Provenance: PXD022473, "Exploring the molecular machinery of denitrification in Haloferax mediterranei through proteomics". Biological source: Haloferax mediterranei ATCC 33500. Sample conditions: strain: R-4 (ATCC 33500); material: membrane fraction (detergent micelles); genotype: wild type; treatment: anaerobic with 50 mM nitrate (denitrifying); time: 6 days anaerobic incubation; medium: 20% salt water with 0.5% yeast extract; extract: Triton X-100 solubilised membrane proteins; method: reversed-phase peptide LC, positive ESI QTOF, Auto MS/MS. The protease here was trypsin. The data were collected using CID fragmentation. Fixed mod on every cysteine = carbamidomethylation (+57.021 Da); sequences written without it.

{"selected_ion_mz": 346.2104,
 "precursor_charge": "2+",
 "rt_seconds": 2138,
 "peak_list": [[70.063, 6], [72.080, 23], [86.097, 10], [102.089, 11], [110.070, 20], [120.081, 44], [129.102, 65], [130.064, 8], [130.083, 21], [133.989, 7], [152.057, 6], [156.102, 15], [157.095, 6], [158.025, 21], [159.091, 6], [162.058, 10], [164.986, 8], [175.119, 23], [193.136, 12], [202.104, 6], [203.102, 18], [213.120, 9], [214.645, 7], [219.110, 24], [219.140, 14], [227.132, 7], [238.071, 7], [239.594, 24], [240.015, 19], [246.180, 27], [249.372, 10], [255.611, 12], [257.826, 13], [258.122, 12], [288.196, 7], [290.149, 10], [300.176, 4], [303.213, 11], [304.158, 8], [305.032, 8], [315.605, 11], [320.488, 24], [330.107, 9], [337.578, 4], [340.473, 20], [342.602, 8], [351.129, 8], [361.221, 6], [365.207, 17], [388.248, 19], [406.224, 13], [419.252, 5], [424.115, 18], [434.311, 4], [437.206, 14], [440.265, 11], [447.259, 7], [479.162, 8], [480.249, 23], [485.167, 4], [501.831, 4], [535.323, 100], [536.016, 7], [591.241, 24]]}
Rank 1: GVFAAVK
Match probability: 75%
Other possibilities: none of these, 25%
Peak labels: y5 (535.323), a2 (129.102), F immonium (120.081), y2 (246.180), V immonium (72.080), y4 (388.248), int FAA (290.149), b2 (157.095)